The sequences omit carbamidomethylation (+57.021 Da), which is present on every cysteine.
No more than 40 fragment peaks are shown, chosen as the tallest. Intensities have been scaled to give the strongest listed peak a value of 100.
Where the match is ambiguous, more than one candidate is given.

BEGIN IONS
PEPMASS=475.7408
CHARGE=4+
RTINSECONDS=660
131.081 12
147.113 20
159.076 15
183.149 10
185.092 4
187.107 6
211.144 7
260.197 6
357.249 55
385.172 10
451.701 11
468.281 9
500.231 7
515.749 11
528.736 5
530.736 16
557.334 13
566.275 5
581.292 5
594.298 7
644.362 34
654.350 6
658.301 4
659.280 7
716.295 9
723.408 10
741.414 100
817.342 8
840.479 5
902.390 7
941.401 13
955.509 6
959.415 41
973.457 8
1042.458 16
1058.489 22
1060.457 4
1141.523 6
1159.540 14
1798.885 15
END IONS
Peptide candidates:
1. TGSGRENDKDVPSAEPLK: 99%
Precursor error: +0.4 ppm | Cleavages seen: 11 of 17 | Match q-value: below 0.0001 | Measured neutral mass: 1898.934 Da | Residues whose order the peaks leave open: S3-D8, A14-E15
Marked peaks:
147.11  y1 +K
260.20  y2 +L
357.25  y3 +P
557.33  y5 +AE
644.36  y6 +S
741.41  y7 +P
840.48  y8 +V
955.51  y9 +D
581.29  y16^3+
1798.89  y17 +G
159.08  b2 +TG
817.34  b8
1060.46  b10 +KD
530.74  b10^2+
1159.54  b11 +V
468.28  y4-H2O
723.41  y7-H2O
1042.46  b10-H2O
1141.52  b11-H2O
131.08  a2
183.15  PL-CO internal
185.09  PS internal
211.14  PL internal
385.17  PSAE internal

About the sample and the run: Taxonomy: Sordaria macrospora. Experimental condition: strain: R19027 (wild type); genotype: wild type; genome: PRJNA391581; material: mycelium; time: 7 days; medium: BMM liquid medium; method: trypsin digestion, pH 8. The protease here was trypsin.